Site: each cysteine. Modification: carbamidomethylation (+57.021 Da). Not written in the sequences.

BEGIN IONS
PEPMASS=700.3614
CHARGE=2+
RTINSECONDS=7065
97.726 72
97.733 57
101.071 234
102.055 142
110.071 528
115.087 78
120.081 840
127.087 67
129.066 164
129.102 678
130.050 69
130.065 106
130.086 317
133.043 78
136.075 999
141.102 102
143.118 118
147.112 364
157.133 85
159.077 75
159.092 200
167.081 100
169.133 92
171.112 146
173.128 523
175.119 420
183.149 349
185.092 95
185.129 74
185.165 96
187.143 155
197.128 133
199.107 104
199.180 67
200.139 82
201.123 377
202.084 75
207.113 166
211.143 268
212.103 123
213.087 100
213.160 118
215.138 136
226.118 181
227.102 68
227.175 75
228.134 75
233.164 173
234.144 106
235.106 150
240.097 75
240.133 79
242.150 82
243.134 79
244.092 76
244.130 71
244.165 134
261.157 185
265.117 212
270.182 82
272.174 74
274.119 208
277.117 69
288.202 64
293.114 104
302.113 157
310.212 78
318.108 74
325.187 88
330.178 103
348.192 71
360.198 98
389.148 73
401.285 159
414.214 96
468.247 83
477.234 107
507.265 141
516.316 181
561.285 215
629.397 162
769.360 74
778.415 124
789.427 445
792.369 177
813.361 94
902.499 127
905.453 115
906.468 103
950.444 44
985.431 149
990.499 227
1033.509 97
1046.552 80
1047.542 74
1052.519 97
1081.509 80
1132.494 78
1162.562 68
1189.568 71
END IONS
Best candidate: FSIFLSEVSENK
P(correct): 0.99
Modifications: none | Calculated mass: 1398.7031 Da | Precursor error: +3.7 ppm | Cleavages seen: 7 of 11 | Source protein: Volume-regulated anion channel subunit LRRC8B (Lrrc8b, Q5DU41) | Position in protein: 384-395 | Species: Mus musculus | Neutral mass: 1398.708 Da | Order not shown by the fragments: F1-S2, S6-V8, S9-E10
Annotated peaks: immonium E 102.055, immonium F 120.081, y_1-H2O 129.102, y_1-NH3 130.086, y_1 147.112, a_2 207.113, b_2 235.106, y_2-NH3 244.130, y_2 261.157, b_3-H2O 330.178, b_3 348.192, y_4 477.234, y_7 792.369, y_8 905.453, y_9 1052.519

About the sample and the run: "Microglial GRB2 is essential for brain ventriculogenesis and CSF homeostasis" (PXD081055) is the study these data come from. Organism(s): Mus musculus. Experimental condition: material: whole brain; genotype: wild type (Grb2 fl/fl control). Digestion: trypsin. Mass spectrometer Q Exactive Plus, fragmentation HCD.